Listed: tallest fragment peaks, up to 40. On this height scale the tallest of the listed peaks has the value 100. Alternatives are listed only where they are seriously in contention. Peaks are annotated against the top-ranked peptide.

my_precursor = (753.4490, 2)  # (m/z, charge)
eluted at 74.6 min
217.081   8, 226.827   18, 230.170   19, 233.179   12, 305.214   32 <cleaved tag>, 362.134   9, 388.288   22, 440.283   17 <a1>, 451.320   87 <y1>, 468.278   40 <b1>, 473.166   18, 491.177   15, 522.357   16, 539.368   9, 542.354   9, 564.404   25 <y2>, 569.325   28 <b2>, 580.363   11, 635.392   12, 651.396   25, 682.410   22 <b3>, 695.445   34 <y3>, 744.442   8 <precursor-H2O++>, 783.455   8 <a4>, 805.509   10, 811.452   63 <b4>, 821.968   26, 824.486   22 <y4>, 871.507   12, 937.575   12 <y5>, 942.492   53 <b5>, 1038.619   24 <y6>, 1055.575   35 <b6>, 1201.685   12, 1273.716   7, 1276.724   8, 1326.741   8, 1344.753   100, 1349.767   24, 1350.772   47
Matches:
* (tmtpro)-YTLEMIK(tmtpro), probability 0.99
Formula: C57[13C]14H118N10[15N]4O18S; Calculated mass: 1504.8820 Da; Bonds covered: 6 of 6; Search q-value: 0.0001; Taxon: Bdellovibrio bacteriovorus; Order not fixed by the main ion series: none

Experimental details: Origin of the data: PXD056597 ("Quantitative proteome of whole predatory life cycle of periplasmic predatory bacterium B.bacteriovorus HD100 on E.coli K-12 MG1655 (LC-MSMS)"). The sample was sourced from Bdellovibrio bacteriovorus HD100. Sample conditions: strain: HD100 and K-12 MG1655; material: cell pellet; genotype: wild type; medium: Ca/HEPES buffer. Digestion protease: trypsin. The data come from Orbitrap Fusion Lumos.